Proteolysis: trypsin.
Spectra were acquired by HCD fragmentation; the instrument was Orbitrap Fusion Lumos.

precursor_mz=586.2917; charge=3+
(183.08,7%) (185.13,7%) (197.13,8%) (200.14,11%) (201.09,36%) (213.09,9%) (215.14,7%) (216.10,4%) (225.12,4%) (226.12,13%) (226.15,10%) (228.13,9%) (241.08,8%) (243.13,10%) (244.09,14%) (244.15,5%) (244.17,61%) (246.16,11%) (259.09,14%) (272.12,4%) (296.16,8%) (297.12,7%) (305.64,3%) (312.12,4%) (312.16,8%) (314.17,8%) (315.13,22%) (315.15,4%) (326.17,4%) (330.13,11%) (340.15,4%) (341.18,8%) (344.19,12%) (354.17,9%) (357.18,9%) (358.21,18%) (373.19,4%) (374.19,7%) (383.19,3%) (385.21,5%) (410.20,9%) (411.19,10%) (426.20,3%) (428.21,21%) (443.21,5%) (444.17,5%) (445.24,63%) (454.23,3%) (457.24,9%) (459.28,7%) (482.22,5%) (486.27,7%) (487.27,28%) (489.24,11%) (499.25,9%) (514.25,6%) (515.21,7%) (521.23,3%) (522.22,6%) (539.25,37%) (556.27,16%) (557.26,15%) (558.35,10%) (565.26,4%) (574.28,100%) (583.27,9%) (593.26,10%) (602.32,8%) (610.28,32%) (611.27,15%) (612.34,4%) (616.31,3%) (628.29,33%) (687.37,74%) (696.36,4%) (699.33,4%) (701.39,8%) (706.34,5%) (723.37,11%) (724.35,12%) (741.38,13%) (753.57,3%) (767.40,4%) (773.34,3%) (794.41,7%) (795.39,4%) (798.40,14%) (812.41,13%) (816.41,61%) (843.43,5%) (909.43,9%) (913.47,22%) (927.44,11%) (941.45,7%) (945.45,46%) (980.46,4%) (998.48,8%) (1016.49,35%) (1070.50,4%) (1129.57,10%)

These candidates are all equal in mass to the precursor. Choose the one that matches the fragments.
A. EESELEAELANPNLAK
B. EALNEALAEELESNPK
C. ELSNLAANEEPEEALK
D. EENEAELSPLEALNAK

B, peptide EALNEALAEELESNPK. b and y ions matched in the spectrum: 1 for A, 19 for B, 1 for C and 1 for D.

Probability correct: 0.99
Peak identities: 183.08 b2-H2O, 185.13 internal AL, 200.14 internal LN-CO, 201.09 b2, 215.14 internal EL-CO, 216.10 internal NE-CO, 225.12 internal EL-H2O, 226.15 y2-H2O, 228.13 internal LN, 241.08 internal EE-H2O, 243.13 internal EL, 244.09 internal NE, 244.17 y2, 259.09 internal EE, 296.16 b3-H2O, 297.12 internal NEA-H2O, 312.12 internal AEE-H2O, 314.17 b3, 315.13 internal NEA, 330.13 internal AEE, 341.18 y3-NH3, 344.19 y6²⁺, 357.18 internal LNE, 358.21 y3, 385.21 internal EALA, 410.20 b4-H2O, 411.19 b4-NH3, 428.21 b4, 443.21 internal LAEE, 445.24 y4, 539.25 b5-H2O, 556.27 y5-H2O, 557.26 b5, 574.28 y5, 610.28 b6-H2O, 611.27 b6-NH3, 628.29 b6, 687.37 y6, 723.37 b7-H2O, 724.35 b7-NH3, 741.38 b7, 794.41 b8-H2O, 795.39 b8-NH3, 798.40 y7-H2O, 812.41 b8, 816.41 y7, 927.44 y8-H2O, 941.45 b9, 945.45 y8, 998.48 y9-H2O, 1016.49 y9, 1070.50 b10, 1129.57 y10